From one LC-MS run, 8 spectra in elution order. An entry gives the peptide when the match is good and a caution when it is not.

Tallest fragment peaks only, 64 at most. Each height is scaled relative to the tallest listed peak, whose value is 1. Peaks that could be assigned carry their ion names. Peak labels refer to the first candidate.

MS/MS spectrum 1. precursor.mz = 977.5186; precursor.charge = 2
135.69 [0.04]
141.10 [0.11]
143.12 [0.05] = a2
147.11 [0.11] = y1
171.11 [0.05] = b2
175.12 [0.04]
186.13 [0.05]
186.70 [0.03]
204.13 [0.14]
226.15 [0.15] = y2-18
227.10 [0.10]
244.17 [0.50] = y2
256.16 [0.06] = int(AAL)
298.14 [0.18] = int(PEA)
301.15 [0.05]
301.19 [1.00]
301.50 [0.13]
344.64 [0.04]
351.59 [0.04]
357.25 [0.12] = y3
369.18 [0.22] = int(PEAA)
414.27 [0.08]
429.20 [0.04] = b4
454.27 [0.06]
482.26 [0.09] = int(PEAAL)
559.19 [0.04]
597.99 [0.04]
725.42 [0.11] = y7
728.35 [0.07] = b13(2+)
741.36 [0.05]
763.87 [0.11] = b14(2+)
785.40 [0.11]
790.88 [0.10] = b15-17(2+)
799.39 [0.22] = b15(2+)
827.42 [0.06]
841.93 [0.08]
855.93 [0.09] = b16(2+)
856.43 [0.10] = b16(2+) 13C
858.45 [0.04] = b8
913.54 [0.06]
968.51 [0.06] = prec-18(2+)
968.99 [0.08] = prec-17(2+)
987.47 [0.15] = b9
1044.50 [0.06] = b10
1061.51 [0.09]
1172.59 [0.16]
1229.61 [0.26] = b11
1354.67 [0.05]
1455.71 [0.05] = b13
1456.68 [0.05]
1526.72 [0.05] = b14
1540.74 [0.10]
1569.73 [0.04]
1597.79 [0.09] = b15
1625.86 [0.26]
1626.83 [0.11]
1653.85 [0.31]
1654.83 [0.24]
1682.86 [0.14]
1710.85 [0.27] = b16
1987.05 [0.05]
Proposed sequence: VAEETTRAEGK[Carbamidomethyl]PEAALPK
ID confidence: likely
Other possibilities: nothing close

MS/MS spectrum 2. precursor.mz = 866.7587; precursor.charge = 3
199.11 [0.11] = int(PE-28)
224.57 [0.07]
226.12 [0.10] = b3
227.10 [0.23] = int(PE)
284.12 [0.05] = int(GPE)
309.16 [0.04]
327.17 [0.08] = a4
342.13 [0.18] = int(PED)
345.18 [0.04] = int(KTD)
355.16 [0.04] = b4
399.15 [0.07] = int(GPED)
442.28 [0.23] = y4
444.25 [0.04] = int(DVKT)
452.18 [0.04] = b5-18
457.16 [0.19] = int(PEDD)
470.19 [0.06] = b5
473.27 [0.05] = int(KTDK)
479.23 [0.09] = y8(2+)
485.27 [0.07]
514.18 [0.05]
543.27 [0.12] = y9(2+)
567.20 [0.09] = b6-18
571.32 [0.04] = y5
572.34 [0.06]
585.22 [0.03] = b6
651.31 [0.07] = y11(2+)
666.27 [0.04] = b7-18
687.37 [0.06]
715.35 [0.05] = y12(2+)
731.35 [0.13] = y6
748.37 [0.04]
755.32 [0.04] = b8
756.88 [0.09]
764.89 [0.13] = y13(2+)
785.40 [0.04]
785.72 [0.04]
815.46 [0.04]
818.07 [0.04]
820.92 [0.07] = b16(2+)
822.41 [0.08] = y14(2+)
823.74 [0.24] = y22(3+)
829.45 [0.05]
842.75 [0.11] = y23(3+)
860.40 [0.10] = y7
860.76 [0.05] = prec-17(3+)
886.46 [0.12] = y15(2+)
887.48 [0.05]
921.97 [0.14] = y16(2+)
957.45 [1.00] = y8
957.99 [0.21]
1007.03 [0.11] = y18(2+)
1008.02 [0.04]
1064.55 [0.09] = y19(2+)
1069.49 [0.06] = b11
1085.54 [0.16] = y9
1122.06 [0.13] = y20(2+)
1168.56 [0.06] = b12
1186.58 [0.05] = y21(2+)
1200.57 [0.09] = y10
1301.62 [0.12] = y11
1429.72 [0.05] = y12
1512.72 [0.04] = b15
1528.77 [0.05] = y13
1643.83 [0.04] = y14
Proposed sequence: AGPEDDVAAKDVKTDKPEC[Carbamidomethyl]EPVAR at M+1
ID confidence: confident
Other possibilities: nothing close
PTMs: carbamidomethylation on C19; Elemental formula: C108H177N31O41S; Monoisotopic mass: 2596.2439 Da; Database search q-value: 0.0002; Order not fixed by the main ion series: V7-A8, P21-R24

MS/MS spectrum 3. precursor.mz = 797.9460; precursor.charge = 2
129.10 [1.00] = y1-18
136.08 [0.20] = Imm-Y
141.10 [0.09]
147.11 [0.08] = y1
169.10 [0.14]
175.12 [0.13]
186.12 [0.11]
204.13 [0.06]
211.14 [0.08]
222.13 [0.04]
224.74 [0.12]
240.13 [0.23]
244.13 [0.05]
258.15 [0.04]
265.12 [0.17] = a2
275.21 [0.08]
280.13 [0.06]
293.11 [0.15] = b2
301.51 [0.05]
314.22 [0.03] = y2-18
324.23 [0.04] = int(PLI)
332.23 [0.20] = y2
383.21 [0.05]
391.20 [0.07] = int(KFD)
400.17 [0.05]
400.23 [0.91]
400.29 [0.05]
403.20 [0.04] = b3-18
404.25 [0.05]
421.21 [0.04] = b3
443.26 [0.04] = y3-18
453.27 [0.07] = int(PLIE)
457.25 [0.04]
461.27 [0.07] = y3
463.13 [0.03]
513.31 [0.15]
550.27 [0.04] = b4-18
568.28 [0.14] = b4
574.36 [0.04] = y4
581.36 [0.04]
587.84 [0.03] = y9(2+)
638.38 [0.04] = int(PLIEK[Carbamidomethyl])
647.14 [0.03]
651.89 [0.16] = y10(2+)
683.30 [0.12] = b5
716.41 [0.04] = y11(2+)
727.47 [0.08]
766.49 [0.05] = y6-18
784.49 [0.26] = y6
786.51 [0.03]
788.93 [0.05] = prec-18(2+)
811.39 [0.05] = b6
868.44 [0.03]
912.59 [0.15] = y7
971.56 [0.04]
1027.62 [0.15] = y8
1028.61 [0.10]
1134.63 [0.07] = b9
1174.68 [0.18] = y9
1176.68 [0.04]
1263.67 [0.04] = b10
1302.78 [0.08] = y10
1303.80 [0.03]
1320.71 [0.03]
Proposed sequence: YEKFDKPLIEK[Carbamidomethyl]K
ID confidence: likely
Other possibilities: nothing close

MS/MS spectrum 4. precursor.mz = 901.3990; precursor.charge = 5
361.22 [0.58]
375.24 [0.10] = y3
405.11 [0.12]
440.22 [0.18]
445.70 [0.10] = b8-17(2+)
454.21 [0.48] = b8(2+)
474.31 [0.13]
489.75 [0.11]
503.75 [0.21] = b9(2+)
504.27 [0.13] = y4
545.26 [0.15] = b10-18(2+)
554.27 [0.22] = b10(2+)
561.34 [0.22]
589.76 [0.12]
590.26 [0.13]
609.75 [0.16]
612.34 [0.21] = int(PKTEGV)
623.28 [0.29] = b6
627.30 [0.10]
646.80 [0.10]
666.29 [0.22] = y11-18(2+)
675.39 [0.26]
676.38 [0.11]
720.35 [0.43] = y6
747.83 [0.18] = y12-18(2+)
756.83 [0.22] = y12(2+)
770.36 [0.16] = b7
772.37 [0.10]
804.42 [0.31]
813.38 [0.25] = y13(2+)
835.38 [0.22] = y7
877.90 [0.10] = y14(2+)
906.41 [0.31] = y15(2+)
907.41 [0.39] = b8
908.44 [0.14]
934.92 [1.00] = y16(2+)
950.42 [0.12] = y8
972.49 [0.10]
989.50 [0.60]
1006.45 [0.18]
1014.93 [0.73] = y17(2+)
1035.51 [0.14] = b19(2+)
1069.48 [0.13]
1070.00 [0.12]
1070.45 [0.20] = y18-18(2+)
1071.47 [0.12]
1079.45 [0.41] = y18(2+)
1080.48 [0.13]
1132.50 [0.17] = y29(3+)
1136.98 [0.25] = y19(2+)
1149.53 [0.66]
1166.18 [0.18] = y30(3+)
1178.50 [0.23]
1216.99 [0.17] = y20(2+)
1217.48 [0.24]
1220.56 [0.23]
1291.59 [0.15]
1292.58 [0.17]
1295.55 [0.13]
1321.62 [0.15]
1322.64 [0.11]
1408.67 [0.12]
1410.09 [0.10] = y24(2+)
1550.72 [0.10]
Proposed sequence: NNSAHVFHVTYTSPKTEGVC[Carbamidomethyl]DEC[Carbamidomethyl]GGELYQRDDDSEETVR at M+1
ID confidence: confident
Other possibilities: nothing close
PTMs: carbamidomethylation on C20 and carbamidomethylation on C23; Elemental formula: C186H281N55O72S2; Monoisotopic mass: 4500.9459 Da; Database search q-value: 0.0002; Order not fixed by the main ion series: N1-V6, Y11-K15, T16-V19, Y28-D31, S34-E35, T37-R39

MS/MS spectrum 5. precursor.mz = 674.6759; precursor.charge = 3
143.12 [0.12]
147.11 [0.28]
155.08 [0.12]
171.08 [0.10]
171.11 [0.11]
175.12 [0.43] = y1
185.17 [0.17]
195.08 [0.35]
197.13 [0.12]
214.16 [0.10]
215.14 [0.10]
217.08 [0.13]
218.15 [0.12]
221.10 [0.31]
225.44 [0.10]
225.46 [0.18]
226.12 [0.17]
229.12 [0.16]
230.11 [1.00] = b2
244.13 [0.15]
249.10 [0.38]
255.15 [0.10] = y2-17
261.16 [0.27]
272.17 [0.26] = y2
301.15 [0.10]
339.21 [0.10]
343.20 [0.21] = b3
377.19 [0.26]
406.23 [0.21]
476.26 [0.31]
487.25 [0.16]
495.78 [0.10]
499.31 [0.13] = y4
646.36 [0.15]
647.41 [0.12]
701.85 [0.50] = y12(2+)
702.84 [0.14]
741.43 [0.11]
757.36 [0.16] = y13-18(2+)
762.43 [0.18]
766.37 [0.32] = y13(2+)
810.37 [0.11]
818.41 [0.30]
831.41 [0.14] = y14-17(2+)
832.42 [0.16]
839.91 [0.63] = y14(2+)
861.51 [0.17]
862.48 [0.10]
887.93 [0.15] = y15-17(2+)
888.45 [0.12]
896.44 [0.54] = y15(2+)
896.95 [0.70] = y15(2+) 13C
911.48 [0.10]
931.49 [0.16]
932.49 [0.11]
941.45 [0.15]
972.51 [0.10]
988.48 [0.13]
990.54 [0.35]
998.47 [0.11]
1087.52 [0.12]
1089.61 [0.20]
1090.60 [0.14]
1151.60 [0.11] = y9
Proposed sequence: TQLFEGGHFYVNEARPR at M+1
ID confidence: confident
Other possibilities: nothing close
PTMs: none; Elemental formula: C91H133N27O26; Monoisotopic mass: 2019.9915 Da; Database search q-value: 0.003; Order not fixed by the main ion series: T1-Q2, G6-H8, F9-E13, A14-R15

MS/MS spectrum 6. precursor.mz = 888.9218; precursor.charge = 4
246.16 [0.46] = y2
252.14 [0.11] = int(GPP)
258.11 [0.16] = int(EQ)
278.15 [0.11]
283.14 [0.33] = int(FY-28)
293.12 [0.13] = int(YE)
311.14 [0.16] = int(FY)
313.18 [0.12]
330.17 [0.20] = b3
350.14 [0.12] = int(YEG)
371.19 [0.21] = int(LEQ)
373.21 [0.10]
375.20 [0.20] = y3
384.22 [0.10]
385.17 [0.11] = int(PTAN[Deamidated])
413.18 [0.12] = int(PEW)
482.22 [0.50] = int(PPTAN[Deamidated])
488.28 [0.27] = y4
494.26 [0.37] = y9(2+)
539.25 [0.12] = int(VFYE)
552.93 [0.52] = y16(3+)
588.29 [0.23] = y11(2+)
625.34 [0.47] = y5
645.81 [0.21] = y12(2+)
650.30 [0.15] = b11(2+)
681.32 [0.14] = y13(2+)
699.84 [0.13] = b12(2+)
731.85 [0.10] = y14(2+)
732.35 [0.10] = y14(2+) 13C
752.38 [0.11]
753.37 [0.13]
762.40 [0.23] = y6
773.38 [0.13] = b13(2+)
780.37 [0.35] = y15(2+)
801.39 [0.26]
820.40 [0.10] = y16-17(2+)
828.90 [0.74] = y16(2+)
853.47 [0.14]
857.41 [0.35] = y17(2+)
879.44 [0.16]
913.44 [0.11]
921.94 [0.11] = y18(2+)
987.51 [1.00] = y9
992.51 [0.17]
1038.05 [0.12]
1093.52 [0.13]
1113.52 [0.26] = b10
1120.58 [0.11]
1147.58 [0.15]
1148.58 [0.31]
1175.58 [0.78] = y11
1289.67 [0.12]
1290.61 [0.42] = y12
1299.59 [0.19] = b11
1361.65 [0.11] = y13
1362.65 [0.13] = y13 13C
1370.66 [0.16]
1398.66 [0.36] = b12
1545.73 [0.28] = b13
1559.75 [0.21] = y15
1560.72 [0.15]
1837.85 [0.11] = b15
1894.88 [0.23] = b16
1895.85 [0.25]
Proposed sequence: SLEQSEGRPEWVFYEGPPTAN[Deamidated]GMPGAHHIEAR at M+2
ID confidence: probable
Other possibilities: nothing close
PTMs: deamidation on N21; Elemental formula: C156H228N44O50S; Monoisotopic mass: 3549.6372 Da; Order not fixed by the main ion series: S1-E3, Q4-E10, G22-M23, P24-A26, A31-R32

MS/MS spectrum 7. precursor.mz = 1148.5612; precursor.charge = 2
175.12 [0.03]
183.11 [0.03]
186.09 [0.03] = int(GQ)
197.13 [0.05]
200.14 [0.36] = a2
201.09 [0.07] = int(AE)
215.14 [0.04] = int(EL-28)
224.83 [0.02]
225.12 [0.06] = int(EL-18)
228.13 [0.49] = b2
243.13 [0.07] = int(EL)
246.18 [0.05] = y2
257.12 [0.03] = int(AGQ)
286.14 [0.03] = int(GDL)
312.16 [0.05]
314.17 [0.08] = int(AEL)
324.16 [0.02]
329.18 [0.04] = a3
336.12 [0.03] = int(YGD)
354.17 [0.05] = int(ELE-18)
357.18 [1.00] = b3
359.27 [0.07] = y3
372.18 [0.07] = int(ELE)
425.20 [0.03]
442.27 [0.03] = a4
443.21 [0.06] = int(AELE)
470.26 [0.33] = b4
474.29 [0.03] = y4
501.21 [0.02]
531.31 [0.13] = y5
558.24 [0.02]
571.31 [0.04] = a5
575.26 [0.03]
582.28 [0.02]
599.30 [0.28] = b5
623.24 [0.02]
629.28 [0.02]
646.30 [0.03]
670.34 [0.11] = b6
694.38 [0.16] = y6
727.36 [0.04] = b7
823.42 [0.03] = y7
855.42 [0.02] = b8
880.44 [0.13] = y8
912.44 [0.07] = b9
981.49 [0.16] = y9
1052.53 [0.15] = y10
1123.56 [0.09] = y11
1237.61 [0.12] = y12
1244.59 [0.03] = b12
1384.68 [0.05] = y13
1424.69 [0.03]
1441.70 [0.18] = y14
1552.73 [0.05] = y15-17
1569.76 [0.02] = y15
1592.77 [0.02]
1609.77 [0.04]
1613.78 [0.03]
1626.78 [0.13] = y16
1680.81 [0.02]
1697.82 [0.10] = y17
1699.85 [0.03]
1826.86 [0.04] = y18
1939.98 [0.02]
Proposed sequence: [Carbamidomethyl]-VAELEAGQGFNAATGEYGDLVK
ID confidence: likely
Other possibilities: nothing close

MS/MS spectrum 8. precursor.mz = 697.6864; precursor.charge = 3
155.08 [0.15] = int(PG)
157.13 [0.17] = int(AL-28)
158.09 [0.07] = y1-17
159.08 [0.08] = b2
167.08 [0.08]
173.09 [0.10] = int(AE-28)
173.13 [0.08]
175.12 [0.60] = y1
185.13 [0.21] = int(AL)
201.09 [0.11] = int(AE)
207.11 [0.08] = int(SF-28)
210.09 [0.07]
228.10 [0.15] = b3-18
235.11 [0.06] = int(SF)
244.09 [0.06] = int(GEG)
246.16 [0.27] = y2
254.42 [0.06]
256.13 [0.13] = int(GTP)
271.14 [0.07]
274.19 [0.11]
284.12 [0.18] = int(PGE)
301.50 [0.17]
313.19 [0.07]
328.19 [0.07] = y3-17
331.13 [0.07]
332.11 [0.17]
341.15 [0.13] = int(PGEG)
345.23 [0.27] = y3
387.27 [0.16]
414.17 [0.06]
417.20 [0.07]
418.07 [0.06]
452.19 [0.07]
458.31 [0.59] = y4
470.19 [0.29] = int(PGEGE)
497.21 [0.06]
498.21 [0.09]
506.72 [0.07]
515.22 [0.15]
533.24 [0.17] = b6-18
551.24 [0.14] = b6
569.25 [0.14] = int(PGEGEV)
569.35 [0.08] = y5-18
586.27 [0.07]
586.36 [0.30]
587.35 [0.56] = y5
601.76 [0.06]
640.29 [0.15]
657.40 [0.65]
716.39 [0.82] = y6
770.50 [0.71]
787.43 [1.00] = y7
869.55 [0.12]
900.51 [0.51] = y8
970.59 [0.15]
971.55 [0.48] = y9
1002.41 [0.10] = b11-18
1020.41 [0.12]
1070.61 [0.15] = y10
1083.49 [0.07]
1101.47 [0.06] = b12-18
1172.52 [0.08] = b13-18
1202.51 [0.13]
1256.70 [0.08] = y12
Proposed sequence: GTSFGTPGEGEVALAEEIVAR at M+1
ID confidence: confident
Other possibilities: nothing close
PTMs: none; Elemental formula: C90H144N24O33; Monoisotopic mass: 2089.0328 Da; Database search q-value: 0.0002; Order not fixed by the main ion series: G1-T2, S3-T6, P7-E9, G10-E11

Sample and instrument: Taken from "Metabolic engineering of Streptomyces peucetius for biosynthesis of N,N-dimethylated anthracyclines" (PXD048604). Material from Streptomyces peucetius subsp. caesius was analysed. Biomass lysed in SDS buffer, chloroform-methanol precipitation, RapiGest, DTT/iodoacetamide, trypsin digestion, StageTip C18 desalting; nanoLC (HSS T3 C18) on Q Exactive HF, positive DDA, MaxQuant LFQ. Proteins were subjected to digestion with trypsin. Instrument used: Q Exactive HF. Fragmentation used: HCD.